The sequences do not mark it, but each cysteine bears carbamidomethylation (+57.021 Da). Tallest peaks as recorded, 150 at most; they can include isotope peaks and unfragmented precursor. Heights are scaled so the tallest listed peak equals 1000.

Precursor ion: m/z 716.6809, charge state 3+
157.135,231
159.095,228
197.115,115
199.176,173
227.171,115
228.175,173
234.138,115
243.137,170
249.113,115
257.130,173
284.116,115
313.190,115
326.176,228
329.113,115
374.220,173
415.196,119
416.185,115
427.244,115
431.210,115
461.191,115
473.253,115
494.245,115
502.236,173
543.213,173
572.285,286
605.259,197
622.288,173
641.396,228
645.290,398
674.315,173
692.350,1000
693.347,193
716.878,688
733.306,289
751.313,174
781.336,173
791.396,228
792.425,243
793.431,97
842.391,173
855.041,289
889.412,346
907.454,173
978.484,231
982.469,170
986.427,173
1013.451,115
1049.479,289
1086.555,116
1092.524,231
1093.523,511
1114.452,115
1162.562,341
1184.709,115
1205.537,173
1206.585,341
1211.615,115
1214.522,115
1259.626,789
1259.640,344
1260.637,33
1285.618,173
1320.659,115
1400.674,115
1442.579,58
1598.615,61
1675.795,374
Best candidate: LEELCPFPLDALQQEMSK
Assignment confidence: 99%
Mods: only the fixed ones
Monoisotopic mass: 2147.0279 Da
Error: -3.3 ppm
Intensity explained: 28%
Cleavages seen: 9 of 17
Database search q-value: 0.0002
Order not fixed by the main ion series: L1-E2, E3-C5, P6-F7, D10-A11, L12-Q13, E15-M16, S17-K18
Identified fragments: 234.138 is y2, 243.137 is b2, 313.190 is int ALQ, 326.176 is int PLD, 494.245 is y4, 605.259 is y5-NH3, 622.288 is y5, 645.290 is b5, 733.306 is y6-NH3, 889.412 is b7, 986.427 is b8, 1049.479 is y9, 1162.562 is y10, 1259.626 is y11, 1260.637 is y11 isotope, 1285.618 is b11

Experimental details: Digestion protease: trypsin.